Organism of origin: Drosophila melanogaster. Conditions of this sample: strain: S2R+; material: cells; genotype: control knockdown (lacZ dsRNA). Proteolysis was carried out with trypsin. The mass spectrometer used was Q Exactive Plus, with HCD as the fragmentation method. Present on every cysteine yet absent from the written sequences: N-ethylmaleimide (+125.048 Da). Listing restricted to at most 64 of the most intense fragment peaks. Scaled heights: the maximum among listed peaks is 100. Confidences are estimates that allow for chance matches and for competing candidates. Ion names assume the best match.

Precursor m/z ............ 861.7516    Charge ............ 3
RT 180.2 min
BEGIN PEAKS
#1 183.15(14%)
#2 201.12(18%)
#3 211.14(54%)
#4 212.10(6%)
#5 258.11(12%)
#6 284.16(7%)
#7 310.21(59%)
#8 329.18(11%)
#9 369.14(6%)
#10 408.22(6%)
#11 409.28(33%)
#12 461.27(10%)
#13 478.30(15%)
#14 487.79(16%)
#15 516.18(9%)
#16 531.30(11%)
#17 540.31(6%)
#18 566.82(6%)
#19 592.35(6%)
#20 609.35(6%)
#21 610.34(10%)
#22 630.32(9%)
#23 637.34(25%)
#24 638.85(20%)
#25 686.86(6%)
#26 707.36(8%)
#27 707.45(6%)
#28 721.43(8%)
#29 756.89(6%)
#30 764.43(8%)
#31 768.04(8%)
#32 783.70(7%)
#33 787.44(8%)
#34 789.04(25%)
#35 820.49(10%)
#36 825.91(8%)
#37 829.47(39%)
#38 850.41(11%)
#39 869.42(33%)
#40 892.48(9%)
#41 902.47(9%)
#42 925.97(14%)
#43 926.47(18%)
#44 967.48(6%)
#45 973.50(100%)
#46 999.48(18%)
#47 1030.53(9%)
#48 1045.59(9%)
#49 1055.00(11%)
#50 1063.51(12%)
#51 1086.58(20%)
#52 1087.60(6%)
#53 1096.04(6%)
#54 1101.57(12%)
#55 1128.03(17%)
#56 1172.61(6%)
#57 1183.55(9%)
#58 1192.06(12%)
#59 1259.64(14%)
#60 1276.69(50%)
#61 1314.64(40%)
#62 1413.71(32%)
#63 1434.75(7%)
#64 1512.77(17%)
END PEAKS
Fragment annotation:
ion	m/z
b2	201.12
b3	329.18
y11²⁺	630.32
y12²⁺	686.86
y6	787.44
y14²⁺	825.91
y15²⁺	869.42
y7	902.47
y16²⁺	925.97
y16²⁺ M+1	926.47
y17-CH4SO²⁺	967.48
y17²⁺	999.48
y8	1030.53
y18-NH3²⁺	1055.00
y18²⁺	1063.51
y9	1101.57
y19²⁺	1128.03
y10	1172.61
y20-NH3²⁺	1183.55
y20²⁺	1192.06
y11	1259.64
Match: TVQEQM(+15.99)LSDYLSAAQDQLENKR - almost certain, 99%
Formula: C107H175N31O41S
Share of listed intensity explained: 25%
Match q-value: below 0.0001
Protein: Protein kibra (kibra, Q9VFG8)
Position in protein: 138-159
Taxon: Drosophila melanogaster